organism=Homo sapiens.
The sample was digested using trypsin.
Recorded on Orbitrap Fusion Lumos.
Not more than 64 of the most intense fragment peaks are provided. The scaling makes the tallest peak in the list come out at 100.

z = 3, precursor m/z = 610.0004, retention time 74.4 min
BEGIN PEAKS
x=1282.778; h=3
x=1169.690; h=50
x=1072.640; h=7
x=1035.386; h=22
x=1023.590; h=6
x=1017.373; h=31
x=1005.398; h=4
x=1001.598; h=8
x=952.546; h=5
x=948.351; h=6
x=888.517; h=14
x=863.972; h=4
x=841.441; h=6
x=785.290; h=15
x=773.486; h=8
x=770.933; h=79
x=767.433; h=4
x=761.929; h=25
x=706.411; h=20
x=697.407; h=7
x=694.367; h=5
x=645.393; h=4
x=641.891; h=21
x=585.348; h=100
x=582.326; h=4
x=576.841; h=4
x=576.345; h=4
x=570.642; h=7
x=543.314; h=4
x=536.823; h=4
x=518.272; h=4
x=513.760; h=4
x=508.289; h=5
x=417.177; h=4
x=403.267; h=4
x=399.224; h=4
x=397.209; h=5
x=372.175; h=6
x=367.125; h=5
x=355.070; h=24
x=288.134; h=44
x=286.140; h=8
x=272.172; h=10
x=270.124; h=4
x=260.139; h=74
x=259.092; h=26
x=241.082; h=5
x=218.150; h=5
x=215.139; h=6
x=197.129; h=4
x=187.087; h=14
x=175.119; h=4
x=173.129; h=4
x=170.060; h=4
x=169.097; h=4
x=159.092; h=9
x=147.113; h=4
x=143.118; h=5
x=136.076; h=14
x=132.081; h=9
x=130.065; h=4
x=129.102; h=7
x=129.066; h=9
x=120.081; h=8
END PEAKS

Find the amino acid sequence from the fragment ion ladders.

Precursor m/z 610.0004 at 3+ works out to 1826.979 Da neutral mass.

y-ion series, C-terminus onward, starting at 19.018 (water plus a proton):
y1 147.113: +128.095 = K
y2 218.150: +71.037 = A
y3 403.267: +185.117 = K(+57.02)
y5 645.393: +242.126 = tentatively E + L/I, or K + N, order unknown
y6 773.486: +128.093 = K
y7 888.517: +115.031 = D
y8 1001.598: +113.081 = L/I
y9 1072.640: +71.042 = A
y10 1169.690: +97.050 = P
y11 1282.778: +113.088 = L/I
Spacing between the final y ion and MH+: 545.21 = a gap, not read here

b series, reading in from the N-terminus, initial value a proton (1.007):
b2 288.134: +287.127 = tentatively M + R, or T + W, order unknown
b3 417.177: +129.043 = E

b 417.177 plus y 1282.778 differs from the neutral mass plus two protons by 129.04 = E

Putting the steps together: {287.127}EELPALDK{242.126}K[Carbamidomethyl]AK. This is not a full sequence. L is written for L/I.

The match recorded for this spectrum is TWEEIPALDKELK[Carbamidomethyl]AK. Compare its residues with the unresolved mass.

TW accounts for the 287.127 gap (calc. 287.127).
EL accounts for the 242.126 gap (calc. 242.127).
Its calculated mass is 1826.978 Da, and the precursor gives 1826.979.

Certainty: 85%
Assignments:
129.102  y1-H2O
147.113  y1
159.092  imm W
169.097  int. PA
218.150  y2
241.082  int. EE-H2O
259.092  int. EE
260.139  a2
270.124  b2-H2O
288.134  b2
372.175  int. EEI
397.209  int. PALD
403.267  y3
417.177  b3
536.823  y9++
576.345  y10-H2O++
576.841  y10-H2O++ isotope
585.348  y10++
641.891  y11++
645.393  y5
697.407  y12-H2O++
706.411  y12++
761.929  y13-H2O++
770.933  y13++
773.486  y6
841.441  b14++
863.972  y14++
888.517  y7
1001.598  y8
1072.640  y9
1169.690  y10
1282.778  y11